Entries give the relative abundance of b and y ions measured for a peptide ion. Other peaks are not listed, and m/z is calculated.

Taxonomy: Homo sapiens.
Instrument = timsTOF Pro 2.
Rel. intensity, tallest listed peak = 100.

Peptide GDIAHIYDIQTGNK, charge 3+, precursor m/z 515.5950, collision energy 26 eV
318.177 65 y3
419.225 42 y4
494.236 47 b5
547.283 71 y5
594.804 59 y10^2
607.320 45 b6
630.323 58 y11^2
660.367 12 y6
686.865 100 y12^2
770.383 61 b7
775.394 11 y7
885.410 75 b8
938.458 38 y8
998.494 66 b9
1126.553 39 b10

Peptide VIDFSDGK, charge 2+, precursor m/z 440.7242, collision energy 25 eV
213.160 11 b2
406.193 24 y4
553.262 65 y5
668.289 100 y6
781.373 61 y7

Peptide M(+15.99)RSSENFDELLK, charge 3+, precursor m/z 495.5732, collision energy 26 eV
260.197 31 y2
361.150 38 b6^2
373.281 45 y3
382.713 57 y6^2
391.176 29 b3
434.685 46 b7^2
478.208 93 b4
502.324 33 y4
556.719 51 b9^2
607.250 81 b5
613.261 7 b10^2
617.350 89 y5
721.293 100 b6
764.419 53 y6
868.362 9 b7
878.462 33 y7
983.389 26 b8
1007.504 13 y8
1112.431 34 b9

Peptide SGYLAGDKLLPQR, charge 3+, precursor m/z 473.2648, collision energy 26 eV
303.178 21 y2
308.124 20 b3
400.230 90 y3
421.208 21 b4
463.775 38 y8^2
492.245 15 b5
499.293 53 y9^2
513.314 36 y4
549.267 8 b6
555.835 29 y10^2
626.398 71 y5
637.367 26 y11^2
664.294 16 b7
665.878 100 y12^2
754.493 23 y6
792.389 26 b8
869.520 4 y7
905.473 23 b9
926.542 18 y8
997.579 15 y9
1110.663 4 y10

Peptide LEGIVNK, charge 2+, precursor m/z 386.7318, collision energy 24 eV
243.134 8 b2
261.156 32 y2
300.155 5 b3
360.224 28 y3
413.239 19 b4
473.308 10 y4
512.308 12 b5
530.330 84 y5
659.372 100 y6

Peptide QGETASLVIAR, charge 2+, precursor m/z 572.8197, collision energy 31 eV
246.156 38 y2
315.130 100 b3
359.240 95 y3
458.309 45 y4
571.393 40 y5
574.247 57 b6
658.425 68 y6
687.331 23 b7
729.462 54 y7
830.509 44 y8
959.552 49 y9
970.520 43 b10

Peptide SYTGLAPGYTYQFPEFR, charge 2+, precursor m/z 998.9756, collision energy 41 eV
322.187 23 y2
409.172 18 b4
451.230 22 y3
522.256 20 b5
548.283 49 y4
593.293 100 b6
690.346 14 b7
695.351 28 y5
747.367 14 b8
823.410 16 y6
910.430 14 b9
986.473 16 y7
1011.478 10 b10
1087.521 30 y8
1174.542 10 b11
1250.584 14 y9
1302.600 19 b12
1307.605 8 y10
1404.658 37 y11
1475.695 16 y12
1588.779 3 y13
1675.764 14 b15

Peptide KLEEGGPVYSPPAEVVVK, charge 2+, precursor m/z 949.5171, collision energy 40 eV
345.250 59 y3
500.271 58 b4
573.361 14 y5
614.314 66 b6
810.436 12 b8
838.503 59 y8
925.535 31 y9
973.499 100 b9
1060.531 61 b10
1088.599 59 y10
1157.584 80 b11
1284.720 12 y12
1398.763 40 y14

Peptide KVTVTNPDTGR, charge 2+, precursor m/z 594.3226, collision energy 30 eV
333.188 20 y3
428.287 10 b4
529.334 26 b5
545.268 12 y5
643.377 38 b6
659.311 44 y6
760.358 39 y7
855.457 34 b8
859.427 21 y8
960.474 100 y9
1013.526 5 b10
1059.543 37 y10

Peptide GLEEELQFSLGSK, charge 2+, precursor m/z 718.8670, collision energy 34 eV
234.145 17 y2
300.155 32 b3
404.250 36 y4
429.198 24 b4
491.282 61 y5
558.241 19 b5
638.351 100 y6
671.325 31 b6
766.409 42 y7
799.383 37 b7
879.493 91 y8
946.452 18 b8
1008.536 38 y9
1033.484 31 b9
1137.579 64 y10
1266.621 7 y11
1290.621 9 b12

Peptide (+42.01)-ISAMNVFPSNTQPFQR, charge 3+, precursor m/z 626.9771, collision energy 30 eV
547.299 58 y4
658.323 54 b6
675.357 51 y5
776.405 56 y6
783.380 71 y13^2
818.899 83 y14^2
862.415 100 y15^2
890.448 97 y7
902.444 55 b8
989.476 86 b9
1204.567 29 b11